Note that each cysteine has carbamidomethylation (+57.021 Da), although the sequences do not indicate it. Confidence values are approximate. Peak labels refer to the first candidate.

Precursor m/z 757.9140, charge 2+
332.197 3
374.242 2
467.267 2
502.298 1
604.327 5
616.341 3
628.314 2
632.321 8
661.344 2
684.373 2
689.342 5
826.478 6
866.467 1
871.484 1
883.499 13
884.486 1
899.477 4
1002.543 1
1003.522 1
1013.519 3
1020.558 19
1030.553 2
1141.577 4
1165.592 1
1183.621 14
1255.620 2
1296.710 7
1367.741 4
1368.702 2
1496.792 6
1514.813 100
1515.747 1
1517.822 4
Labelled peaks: 374.242 [y3 +NLK], 502.298 [y4 +Q], 616.341 [y5 +N], 826.478 [y7 +PI], 883.499 [y8 +G], 1020.558 [y9 +H], 1183.621 [y10 +Y], 1296.710 [y11 +I], 1367.741 [y12 +A], 684.373 [y12^2], 332.197 [b3 +FAI], 632.321 [b5 +YH], 689.342 [b6 +G], 899.477 [b8 +PI], 1013.519 [b9 +N], 1141.577 [b10 +Q], 1255.620 [b11 +N], 628.314 [b11^2], 1368.702 [b12 +L], 866.467 [y8-17], 604.327 [a5], 661.344 [a6], 871.484 [a8], 1514.813 [parent]
Leading candidate: FAIYHGPINQNLK
Confidence: 0.99
Mods: none | Calculated mass: 1513.8041 Da | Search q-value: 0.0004 | Observed mass: 1513.813 Da | Peptide ends: one end was not made by the enzyme

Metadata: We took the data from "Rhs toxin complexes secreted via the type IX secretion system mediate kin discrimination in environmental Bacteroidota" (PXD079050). The specimen is from Chryseobacterium nematophagum. Sample conditions: material: culture supernatant (secreted proteins); genotype: wild type; time: overnight culture; extract: TCA precipitation. Proteins were proteolysed with trypsin. Analysis was carried out on timsTOF HT.